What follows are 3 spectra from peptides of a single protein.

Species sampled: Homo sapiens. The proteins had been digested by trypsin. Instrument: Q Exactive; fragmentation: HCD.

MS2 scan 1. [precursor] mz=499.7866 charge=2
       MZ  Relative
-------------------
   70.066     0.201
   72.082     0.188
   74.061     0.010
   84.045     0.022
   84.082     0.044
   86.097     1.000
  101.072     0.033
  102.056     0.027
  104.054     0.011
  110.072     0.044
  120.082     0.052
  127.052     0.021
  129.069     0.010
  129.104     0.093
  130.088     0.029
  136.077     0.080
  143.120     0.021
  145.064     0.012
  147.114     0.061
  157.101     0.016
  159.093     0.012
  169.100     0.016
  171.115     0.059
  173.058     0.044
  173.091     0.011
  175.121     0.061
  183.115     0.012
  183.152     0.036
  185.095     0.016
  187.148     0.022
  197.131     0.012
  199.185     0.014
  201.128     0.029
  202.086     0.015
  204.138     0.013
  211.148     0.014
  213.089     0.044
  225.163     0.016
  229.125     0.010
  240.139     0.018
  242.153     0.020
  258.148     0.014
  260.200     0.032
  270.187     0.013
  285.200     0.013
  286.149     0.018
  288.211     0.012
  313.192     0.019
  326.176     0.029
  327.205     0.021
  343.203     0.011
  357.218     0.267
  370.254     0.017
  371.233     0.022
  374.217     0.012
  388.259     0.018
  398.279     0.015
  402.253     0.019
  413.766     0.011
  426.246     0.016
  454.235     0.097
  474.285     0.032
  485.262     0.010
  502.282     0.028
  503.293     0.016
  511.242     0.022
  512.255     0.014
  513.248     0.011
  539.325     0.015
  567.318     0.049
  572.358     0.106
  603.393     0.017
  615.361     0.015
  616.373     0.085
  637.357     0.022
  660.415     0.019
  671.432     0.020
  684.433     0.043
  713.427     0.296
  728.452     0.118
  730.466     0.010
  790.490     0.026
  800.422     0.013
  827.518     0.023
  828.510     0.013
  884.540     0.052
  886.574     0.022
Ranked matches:
1. GDLPDIQIK (prob. 99%)
Ion assignments: {"y_1": 147.114, "y_2": 260.200, "y_3": 388.259, "y_5": 616.373, "y_6": 713.427, "y_6++": 357.218, "y_7++": 413.766, "b_2": 173.058, "y_1-H2O": 129.104, "y_1-NH3": 130.088, "y_3-NH3": 371.233, "a_2": 145.064, "a_3": 258.148, "int. LP-CO": 183.152, "int. PD-CO": 185.095, "int. LP": 211.148, "int. PD": 213.089, "int. IQ": 242.153, "int. DLP": 326.176, "int. PDIQ": 454.235, "int. PDIQI": 567.318, "immonium P": 70.066, "immonium Q-NH3": 84.045, "immonium K-NH3": 84.082, "immonium L/I": 86.097, "immonium Q": 101.072}

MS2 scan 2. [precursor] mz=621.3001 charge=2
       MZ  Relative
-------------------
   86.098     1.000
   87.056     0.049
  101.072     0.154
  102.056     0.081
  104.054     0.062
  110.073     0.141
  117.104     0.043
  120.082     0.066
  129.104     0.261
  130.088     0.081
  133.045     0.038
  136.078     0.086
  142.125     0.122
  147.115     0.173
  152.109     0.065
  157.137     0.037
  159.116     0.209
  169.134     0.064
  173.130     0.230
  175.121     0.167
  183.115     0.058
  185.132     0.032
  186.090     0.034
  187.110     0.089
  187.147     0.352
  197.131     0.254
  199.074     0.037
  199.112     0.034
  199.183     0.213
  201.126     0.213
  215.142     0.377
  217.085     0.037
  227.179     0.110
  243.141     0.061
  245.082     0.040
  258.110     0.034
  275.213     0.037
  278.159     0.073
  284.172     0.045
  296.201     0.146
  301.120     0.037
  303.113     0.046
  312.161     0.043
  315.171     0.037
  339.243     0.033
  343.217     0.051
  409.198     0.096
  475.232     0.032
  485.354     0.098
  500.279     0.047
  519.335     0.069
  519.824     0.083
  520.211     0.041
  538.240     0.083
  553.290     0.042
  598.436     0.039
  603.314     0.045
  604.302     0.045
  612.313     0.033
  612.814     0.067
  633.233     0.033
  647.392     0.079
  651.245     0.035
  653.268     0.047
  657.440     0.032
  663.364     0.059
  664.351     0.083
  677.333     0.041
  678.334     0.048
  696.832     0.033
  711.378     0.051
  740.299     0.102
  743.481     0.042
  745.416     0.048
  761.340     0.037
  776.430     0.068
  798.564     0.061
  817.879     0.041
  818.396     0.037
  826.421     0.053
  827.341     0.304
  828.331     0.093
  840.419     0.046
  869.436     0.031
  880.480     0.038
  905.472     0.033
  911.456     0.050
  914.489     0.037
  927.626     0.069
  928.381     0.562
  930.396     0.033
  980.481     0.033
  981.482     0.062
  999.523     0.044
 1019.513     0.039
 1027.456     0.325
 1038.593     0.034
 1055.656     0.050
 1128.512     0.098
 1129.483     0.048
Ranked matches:
1. LTVTSSDEMMK (prob. 99%)
Ion assignments: {"y_1": 147.115, "y_2": 278.159, "y_3": 409.198, "y_4": 538.240, "y_5": 653.268, "y_6": 740.299, "y_7": 827.341, "y_8": 928.381, "y_9": 1027.456, "y_10": 1128.512, "b_2": 215.142, "y_1-H2O": 129.104, "y_1-NH3": 130.088, "b_2-H2O": 197.131, "b_3-H2O": 296.201, "a_2": 187.147, "int. TV-CO": 173.130, "int. TV-H2O": 183.115, "int. TV": 201.126, "int. DE-CO": 217.085, "int. DE": 245.082, "immonium L/I": 86.098, "immonium E": 102.056, "immonium M": 104.054}

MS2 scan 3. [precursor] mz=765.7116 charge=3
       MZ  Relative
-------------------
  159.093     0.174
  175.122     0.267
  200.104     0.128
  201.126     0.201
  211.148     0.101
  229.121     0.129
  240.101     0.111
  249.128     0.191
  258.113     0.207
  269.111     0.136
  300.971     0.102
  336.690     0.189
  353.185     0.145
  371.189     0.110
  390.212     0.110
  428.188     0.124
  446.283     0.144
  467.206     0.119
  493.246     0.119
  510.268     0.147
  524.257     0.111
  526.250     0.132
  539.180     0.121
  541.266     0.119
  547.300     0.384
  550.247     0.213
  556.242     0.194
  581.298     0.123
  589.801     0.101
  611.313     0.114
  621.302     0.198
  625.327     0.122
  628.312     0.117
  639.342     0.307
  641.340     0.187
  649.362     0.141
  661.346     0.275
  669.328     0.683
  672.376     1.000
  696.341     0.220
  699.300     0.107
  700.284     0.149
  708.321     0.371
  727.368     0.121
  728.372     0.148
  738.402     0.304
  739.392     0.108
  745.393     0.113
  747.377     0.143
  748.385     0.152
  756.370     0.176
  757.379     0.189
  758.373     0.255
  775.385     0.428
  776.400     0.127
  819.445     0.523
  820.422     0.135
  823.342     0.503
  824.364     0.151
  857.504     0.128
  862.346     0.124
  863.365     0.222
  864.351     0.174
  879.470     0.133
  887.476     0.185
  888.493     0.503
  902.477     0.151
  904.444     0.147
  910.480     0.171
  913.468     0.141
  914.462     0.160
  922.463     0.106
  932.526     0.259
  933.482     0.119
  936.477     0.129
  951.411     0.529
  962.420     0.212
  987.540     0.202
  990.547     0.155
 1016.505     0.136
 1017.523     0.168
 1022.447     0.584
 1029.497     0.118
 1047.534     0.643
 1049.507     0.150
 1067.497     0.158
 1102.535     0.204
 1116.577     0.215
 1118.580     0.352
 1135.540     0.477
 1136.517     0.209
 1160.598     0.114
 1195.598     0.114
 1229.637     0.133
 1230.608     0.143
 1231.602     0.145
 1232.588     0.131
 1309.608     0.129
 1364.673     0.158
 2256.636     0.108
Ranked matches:
1. EQLFQVMNGILAQDSAC(+57.02)SQR (prob. 99%)
Ion assignments: {"y_1": 175.122, "y_3": 390.212, "y_4": 550.247, "y_6": 708.321, "y_7": 823.342, "y_8": 951.411, "y_9": 1022.447, "y_10": 1135.540, "b_2": 258.113, "b_6": 745.393, "b_10": 1160.598, "y_8-H2O++": 467.206, "y_11-H2O": 1230.608, "y_11-NH3": 1231.602, "b_2-H2O": 240.101, "b_3-H2O": 353.185, "b_5-H2O": 628.312, "b_6-NH3": 728.372, "b_9-H2O": 1029.497}

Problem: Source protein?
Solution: DNA-dependent protein kinase catalytic subunit (PRKDC, P78527).